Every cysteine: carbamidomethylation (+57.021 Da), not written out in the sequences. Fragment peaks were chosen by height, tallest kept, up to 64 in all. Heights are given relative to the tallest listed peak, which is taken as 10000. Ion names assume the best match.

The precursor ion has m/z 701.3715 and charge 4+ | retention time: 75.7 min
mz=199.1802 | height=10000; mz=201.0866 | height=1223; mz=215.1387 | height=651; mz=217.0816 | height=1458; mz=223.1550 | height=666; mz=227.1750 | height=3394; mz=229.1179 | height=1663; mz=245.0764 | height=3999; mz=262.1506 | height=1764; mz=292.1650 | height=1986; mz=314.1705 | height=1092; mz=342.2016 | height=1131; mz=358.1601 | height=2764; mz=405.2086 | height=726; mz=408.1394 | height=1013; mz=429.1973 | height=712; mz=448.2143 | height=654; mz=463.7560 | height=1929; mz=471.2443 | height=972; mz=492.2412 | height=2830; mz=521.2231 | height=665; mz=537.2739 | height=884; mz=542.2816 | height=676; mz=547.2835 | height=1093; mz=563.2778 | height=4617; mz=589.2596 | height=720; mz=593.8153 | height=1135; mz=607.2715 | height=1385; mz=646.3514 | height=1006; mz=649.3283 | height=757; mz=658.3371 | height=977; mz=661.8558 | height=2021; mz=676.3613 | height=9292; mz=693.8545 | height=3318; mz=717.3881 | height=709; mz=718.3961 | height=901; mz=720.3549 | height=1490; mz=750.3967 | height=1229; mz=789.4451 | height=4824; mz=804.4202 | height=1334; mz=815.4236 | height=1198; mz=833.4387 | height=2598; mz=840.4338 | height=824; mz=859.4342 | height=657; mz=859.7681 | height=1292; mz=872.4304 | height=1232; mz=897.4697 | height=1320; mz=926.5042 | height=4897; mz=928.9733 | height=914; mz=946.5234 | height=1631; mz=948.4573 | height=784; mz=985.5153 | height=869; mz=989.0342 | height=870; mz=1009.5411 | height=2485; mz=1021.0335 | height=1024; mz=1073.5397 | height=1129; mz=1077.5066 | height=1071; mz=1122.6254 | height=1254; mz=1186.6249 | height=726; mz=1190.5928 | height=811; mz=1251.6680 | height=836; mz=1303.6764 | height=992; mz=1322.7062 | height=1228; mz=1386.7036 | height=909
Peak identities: 199.1802: a2; 201.0866: internal AE; 217.0816: internal DE-CO; 227.1750: b2; 229.1179: internal LD; 245.0764: internal DE; 292.1650: internal YK; 314.1705: internal EIA; 342.2016: b3; 358.1601: internal LDE; 405.2086: y3; 408.1394: internal DEY; 429.1973: internal DEIA; 463.7560: y8++; 471.2443: b4; 492.2412: y4; 521.2231: internal LDEY; 537.2739: y9++; 563.2778: y5; 593.8153: y10++; 649.3283: y11-H2O++; 658.3371: y11++; 661.8558: y12-CH4SO++; 676.3613: y6; 693.8545: y12++; 718.3961: y13-CH4SO++; 750.3967: y13++; 789.4451: y7; 815.4236: b7-H2O; 833.4387: b7; 840.4338: y15-CH4SO++; 859.4342: y22+++; 859.7681: y22+++ isotope; 872.4304: y15++; 926.5042: y8; 928.9733: y16++; 946.5234: b8; 985.5153: y17++; 989.0342: y18-CH4SO++; 1009.5411: y9-CH4SO; 1021.0335: y18++; 1073.5397: y9; 1122.6254: y10-CH4SO; 1186.6249: y10; 1251.6680: y11-CH4SO; 1303.6764: b11; 1322.7062: y12-CH4SO; 1386.7036: y12
Matches:
1. ILDEYKALLDEIAELM(+15.99)HILASTER 0.99
Modifications: oxidation on M16
Elemental formula: C124H204N30O41S
Monoisotopic mass: 2801.4521 Da
Mass error: +1.7 ppm
Bond coverage: 18 of 23
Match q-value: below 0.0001
Protein's organism: Aliivibrio salmonicida
Neutral mass: 2801.457 Da
Stretches of unproven order: Y5-K6, D10-E11, T22-R24

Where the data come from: Species of origin: Aliivibrio salmonicida LFI1238. The sample: strain: LFI1238; medium: minimal medium with 1% beta-chitin as sole carbon source; time: mid-exponential phase. Protease used: trypsin. Spectra were acquired by HCD fragmentation; the instrument was Q Exactive.